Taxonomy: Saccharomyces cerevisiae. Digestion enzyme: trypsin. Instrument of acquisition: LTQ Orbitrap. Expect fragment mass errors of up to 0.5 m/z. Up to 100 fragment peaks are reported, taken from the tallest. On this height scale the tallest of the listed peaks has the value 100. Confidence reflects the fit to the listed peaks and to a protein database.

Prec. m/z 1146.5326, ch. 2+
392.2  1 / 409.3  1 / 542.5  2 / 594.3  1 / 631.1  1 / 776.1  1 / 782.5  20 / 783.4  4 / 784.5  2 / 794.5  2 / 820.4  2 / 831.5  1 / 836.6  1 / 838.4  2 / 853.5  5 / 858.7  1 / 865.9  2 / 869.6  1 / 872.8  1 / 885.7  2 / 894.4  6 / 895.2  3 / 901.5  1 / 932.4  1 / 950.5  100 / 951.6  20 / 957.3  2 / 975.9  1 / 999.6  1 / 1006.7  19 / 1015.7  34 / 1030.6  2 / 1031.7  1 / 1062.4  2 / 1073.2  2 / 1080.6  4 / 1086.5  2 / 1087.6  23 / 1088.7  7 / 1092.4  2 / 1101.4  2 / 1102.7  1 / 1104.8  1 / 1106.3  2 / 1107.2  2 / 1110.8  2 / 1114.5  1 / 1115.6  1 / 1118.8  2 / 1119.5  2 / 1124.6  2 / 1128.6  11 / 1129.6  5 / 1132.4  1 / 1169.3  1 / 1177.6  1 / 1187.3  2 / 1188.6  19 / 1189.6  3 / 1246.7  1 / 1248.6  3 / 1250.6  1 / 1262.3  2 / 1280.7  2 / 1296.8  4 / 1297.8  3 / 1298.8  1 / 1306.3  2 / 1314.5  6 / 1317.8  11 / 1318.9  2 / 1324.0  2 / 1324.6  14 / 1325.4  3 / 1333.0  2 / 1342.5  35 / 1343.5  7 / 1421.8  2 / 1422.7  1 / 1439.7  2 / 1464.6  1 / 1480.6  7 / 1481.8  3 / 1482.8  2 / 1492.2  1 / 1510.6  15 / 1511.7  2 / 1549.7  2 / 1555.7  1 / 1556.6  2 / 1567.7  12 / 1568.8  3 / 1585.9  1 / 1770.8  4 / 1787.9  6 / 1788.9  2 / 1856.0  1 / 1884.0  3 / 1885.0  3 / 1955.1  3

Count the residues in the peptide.
Peptide length = 19 residues.

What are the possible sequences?
FDEIGYSYETHPAPYIAYR [confident, 99%]

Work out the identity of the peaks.
m/z 782.5: y6
m/z 853.5: y7
m/z 950.5: y8
m/z 1087.6: y9
m/z 1188.6: y10
m/z 1317.8: y11
m/z 1480.6: y12
m/z 1567.7: y13
m/z 865.9: y14 2+
m/z 1787.9: y15
m/z 894.4: y15 2+
m/z 1015.7: y17 2+
m/z 1342.5: b11
m/z 1510.6: b13
m/z 1006.7: y17-H2O 2+
m/z 1324.6: b11-H2O
m/z 1314.5: a11
m/z 783.4: y6 iso1
m/z 951.6: y8 iso1
m/z 1088.7: y9 iso1
m/z 1189.6: y10 iso1
m/z 1318.9: y11 iso1
m/z 1325.4: b11-H2O iso1
m/z 1343.5: b11 iso1
m/z 1481.8: y12 iso1
m/z 1511.7: b13 iso1
m/z 1568.8: y13 iso1
m/z 1788.9: y15 iso1

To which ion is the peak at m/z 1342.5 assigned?
The peak at m/z 1342.5 is the ion b11, which here means the first 11 residues (FDEIGYSYETH), charge 1+.

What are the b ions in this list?
b11 and b13.